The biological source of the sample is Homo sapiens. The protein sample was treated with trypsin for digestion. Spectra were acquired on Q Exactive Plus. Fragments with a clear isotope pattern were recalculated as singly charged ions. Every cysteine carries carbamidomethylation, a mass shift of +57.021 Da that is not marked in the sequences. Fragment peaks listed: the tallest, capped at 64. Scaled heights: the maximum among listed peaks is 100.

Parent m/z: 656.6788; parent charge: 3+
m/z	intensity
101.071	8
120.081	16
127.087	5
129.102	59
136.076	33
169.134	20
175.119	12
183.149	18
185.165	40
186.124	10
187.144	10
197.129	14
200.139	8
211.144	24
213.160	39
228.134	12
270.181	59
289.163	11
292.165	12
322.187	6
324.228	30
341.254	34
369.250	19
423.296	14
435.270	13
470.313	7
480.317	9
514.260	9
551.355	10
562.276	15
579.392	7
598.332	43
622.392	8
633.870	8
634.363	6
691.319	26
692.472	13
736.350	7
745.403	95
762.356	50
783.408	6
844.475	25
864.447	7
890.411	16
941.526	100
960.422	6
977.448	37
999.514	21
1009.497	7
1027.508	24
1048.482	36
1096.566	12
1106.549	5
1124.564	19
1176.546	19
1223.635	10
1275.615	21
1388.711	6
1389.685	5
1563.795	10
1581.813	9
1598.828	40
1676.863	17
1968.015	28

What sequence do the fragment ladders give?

Precursor neutral mass is 1967.015 Da (m/z 656.6788, charge state 3+).

y-ion ladder, read starting at the C-terminus, from H2O plus a proton (19.018):
y1 175.119: +156.101 = R
y2 322.187: +147.068 = F
y3 435.270: +113.083 = L/I
y4 598.332: +163.062 = Y
y5 745.403: +147.071 = F
y6 844.475: +99.072 = V
y7 941.526: +97.051 = P
y ion 1563.795: +622.269 = a gap of unknown composition
y ion 1676.863: +113.068 = L/I
The last y ion falls 291.16 short of MH+, which corresponds to a gap that fits K + Y (order open)

The b series is read from the N-terminus and starts from a proton (1.007):
b2 292.165: +291.158 = a gap that fits K + Y (order open)
b ion 864.447: +572.282 = a gap of unknown composition
b ion 1027.508: +163.061 = Y
b ion 1124.564: +97.056 = P
b ion 1223.635: +99.071 = V

From b 864.447, y 1563.795 and the neutral mass: 459.21 = a gap of unknown composition

Sequence with mass gaps: <291.158>L<459.21>YPVFYLFR. I and L are not distinguished.

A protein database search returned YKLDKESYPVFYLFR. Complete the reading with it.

YK weighs 291.158, for the gap of 291.158.
DKES weighs 459.197, for the gap of 459.21.
Total: 1967.019 Da calculated, 1967.015 Da from the precursor.

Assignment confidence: secure, 99%
Ions assigned:
mz,ion
941.526,y7
745.403,y5
598.332,y4
136.076,Y immonium
1968.015,parent
844.475,y6
1027.508,b8
999.514,a8
1124.564,b9
1676.863,y13
120.081,F immonium
435.270,y3
1096.566,a9
292.165,b2
175.119,y1
1223.635,b10
1563.795,y12
514.260,b8^2
864.447,b7
1009.497,b8-H2O
322.187,y2
1106.549,b9-H2O